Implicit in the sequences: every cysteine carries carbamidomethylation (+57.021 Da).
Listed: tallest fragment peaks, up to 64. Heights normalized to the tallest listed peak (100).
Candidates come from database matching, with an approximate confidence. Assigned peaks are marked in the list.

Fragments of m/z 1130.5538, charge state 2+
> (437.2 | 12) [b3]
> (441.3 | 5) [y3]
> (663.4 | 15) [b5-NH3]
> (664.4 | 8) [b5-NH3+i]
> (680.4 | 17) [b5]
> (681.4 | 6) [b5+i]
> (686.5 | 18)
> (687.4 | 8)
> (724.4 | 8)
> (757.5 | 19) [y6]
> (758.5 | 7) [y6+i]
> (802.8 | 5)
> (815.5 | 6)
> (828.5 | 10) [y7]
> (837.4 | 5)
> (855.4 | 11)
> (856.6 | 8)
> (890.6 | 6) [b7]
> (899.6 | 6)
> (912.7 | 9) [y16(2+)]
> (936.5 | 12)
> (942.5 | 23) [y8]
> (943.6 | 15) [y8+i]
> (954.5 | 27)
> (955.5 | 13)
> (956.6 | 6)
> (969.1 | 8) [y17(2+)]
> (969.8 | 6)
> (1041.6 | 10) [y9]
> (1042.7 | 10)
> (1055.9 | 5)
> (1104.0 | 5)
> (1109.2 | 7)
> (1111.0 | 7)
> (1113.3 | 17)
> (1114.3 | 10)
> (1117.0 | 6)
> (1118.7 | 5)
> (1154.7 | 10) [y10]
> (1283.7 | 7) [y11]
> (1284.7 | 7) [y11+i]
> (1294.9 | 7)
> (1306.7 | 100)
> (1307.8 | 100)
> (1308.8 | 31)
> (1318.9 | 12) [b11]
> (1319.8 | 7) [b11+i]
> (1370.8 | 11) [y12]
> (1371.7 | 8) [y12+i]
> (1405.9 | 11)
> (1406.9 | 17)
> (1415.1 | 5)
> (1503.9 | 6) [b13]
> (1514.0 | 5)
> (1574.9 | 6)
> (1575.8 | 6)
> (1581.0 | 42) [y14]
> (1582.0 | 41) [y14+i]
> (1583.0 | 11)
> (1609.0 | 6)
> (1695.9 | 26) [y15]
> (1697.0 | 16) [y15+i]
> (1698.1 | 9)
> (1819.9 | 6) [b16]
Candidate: CYIKDPLSELVNASNDFFK
Probability: 99%
Modifications: only the fixed ones
Calculated mass: 2259.0882 Da
Share of listed intensity explained: 41%
Backbone bonds with an ion: 12 of 18
Protein: Uncharacterized protein (Tb07.28B13.610, Q57WG1)
Protein positions: 89-107
Neutral mass: 2259.093 Da
Order taken from the database: C1-Y2, P6-L7, S14-D16, F17-K19

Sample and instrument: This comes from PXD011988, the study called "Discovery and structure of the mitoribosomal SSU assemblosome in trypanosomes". The sample derives from Trypanosoma brucei brucei TREU927. The sample: strain: TREU927; material: affinity-purified mitoribosomal small subunit assembly intermediate. The digest was prepared with trypsin. The data come from LTQ Orbitrap Elite. Fragment m/z values are accurate only to about 0.5.